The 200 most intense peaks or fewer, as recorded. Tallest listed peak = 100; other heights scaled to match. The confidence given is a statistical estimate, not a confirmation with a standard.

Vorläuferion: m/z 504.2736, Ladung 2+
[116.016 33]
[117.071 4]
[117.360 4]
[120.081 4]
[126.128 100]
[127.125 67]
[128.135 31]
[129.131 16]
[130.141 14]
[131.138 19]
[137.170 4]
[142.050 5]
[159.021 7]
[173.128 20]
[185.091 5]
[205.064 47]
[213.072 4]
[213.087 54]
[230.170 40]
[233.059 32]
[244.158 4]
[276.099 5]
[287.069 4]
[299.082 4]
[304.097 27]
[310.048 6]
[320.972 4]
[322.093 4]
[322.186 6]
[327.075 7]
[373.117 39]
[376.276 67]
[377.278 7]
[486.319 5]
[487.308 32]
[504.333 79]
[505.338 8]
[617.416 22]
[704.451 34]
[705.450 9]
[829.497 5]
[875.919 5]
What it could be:
#1 (+42.01)-M(+15.99)GGTQVK(+229.16) (highly likely)
Elemental formula: C39[13C]4H75N10[15N]O14S
Calculated monoisotopic mass: 1006.5320 Da
Precursor error: +0.6 ppm
Matched intensity: 49%
Source protein: Isoform 2 of Dixin (DIXDC1, Q155Q3-2)
Protein positions: 1-7
Precursor neutral mass: 1006.533 Da
Order not fixed by the main ion series: M1-G3, T4-V6
Labelled peaks:
- tag reporter, 126.128
- tag reporter, 127.125
- tag reporter, 128.135
- tag reporter, 129.131
- tag reporter, 130.141
- tag reporter, 131.138
- whole tag, 230.170
- a3, 276.099
- b3, 304.097
- y1, 376.276
- y1 isotope, 377.278
- y4, 704.451
- y4 isotope, 705.450

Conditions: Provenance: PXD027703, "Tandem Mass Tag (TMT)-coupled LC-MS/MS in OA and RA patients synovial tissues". The analysed material came from Homo sapiens. Synovial tissue lysed in SDT buffer (SDS, Tris, DTT), trypsin digestion, TMT labelling, high pH reversed-phase fractionation into fractions, LC-MS/MS on Q Exactive. Sample conditions: run type: fraction series; material: synovial tissue; mixed groups: rheumatoid arthritis pools and osteoarthritis pools; extract: high pH reversed-phase peptide fraction. The protein sample was treated with trypsin for digestion. The spectra come from Q Exactive, and fragmentation was by HCD.